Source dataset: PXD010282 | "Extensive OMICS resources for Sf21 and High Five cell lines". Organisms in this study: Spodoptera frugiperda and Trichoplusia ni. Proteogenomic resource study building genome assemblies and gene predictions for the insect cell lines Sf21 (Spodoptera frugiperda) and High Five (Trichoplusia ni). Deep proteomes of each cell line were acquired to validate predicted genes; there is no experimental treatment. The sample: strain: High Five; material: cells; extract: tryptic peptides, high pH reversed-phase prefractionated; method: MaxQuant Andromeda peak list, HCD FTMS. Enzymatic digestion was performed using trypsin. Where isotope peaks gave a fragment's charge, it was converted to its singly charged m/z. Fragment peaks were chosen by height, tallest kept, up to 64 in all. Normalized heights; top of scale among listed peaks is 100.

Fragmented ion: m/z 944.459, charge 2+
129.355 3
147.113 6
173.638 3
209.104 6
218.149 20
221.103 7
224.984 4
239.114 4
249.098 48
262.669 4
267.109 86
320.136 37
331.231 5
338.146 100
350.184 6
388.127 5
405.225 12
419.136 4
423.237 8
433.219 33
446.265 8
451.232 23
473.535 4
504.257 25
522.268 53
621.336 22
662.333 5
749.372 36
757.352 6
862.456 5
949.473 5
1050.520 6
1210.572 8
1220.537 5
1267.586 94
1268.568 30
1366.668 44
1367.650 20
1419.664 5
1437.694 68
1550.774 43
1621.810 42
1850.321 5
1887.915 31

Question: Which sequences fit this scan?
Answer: EHALAVGC(+57.02)TSLSTDDIAK - 0.99

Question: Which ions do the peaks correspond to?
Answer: 147.113 y_1; 209.104 internal HA; 218.149 y_2; 239.114 a_2; 249.098 b_2-H2O; 267.109 b_2; 320.136 b_3-H2O; 331.231 y_3; 338.146 b_3; 423.237 a_4; 433.219 b_4-H2O; 446.265 y_4; 451.232 b_4; 504.257 b_5-H2O; 522.268 b_5; 621.336 b_6; 662.333 y_6; 749.372 y_7; 862.456 y_8; 949.473 y_9; 1050.520 y_10; 1210.572 y_11; 1267.586 y_12; 1366.668 y_13; 1419.664 y_14-H2O; 1437.694 y_14; 1550.774 y_15; 1621.810 y_16; 1887.915 precursor

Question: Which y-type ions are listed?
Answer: y1, y2, y3, y4, y6, y7, y8, y9, y10, y11, y12, y13, y14, y15 and y16.

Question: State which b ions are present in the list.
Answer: b2, b3, b4, b5 and b6.